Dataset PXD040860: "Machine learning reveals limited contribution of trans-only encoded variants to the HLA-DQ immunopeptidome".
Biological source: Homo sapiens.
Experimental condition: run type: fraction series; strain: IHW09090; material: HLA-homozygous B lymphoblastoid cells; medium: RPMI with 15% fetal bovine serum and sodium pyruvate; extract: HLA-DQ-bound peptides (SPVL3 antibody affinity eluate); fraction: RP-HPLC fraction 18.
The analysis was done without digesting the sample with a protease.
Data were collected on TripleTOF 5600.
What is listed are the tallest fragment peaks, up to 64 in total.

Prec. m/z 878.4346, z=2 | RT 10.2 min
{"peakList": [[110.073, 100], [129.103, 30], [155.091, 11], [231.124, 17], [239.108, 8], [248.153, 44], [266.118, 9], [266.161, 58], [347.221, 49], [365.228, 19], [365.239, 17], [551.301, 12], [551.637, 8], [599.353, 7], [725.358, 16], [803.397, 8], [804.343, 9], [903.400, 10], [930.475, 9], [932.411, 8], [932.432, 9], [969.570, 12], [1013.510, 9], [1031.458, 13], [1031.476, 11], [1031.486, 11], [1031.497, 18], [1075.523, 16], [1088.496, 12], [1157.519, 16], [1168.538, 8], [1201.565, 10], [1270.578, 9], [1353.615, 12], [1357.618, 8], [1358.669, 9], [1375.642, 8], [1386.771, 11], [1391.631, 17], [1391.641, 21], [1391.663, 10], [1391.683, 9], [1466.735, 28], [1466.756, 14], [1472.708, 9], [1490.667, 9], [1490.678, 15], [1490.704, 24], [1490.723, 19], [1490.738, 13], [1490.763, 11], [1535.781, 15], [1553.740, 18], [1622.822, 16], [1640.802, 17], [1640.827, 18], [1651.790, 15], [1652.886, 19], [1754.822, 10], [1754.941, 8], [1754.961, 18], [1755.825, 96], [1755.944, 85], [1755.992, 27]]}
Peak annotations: y7 725.358; y11 1157.519; y13 1391.631; y14 1490.704; b2 266.161; b3 365.228; b9 1031.497; b10 1168.538; b12 1353.615; b13 1466.735; b14 1553.740; b15 1640.802; y14-18 1472.708; b2-18 248.153; b3-18 347.221; imm H 110.073
Top candidate: HKVYACEVTHQGLSSP - very strong
Calculated monoisotopic mass: 1754.8410 Da | Mass error: +7.8 ppm | Explained intensity: 37% | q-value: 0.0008 | Precursor neutral mass: 1754.855 Da